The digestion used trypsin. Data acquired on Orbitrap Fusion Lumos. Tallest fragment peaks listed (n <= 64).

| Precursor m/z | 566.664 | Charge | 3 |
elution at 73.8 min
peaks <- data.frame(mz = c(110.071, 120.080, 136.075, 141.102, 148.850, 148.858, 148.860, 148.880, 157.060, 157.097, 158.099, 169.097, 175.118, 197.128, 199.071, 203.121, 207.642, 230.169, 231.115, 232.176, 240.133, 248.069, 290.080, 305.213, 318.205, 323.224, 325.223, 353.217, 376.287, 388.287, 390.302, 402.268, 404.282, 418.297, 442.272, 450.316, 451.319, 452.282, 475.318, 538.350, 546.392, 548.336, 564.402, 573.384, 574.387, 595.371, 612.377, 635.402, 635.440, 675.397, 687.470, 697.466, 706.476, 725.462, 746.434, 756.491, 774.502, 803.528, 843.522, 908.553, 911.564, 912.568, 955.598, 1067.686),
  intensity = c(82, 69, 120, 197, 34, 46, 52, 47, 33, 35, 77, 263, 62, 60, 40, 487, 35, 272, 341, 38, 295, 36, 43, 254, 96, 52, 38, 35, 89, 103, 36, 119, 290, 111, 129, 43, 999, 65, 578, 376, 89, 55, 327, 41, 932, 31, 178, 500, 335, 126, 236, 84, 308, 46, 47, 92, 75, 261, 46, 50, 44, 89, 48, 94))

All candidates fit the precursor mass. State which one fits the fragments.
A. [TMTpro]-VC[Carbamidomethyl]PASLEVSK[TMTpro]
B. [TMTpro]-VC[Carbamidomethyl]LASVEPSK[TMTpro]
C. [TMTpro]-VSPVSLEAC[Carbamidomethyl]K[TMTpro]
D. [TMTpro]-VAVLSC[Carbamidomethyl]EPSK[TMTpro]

The answer is D, [TMTpro]-VAVLSC[Carbamidomethyl]EPSK[TMTpro].

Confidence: 0.99
Assigned peaks:
ion	m/z
internal-SC[Carbamidomethyl]	248.069
internal-C[Carbamidomethyl]E	290.080
cleaved tag	305.213
y3^2	318.205
a1	376.287
b1	404.282
y1	451.319
b2	475.318
y2	538.350
a3	546.392
b3	574.387
y3	635.402
b4	687.470
y4-18	746.434
b5-18	756.491
b5	774.502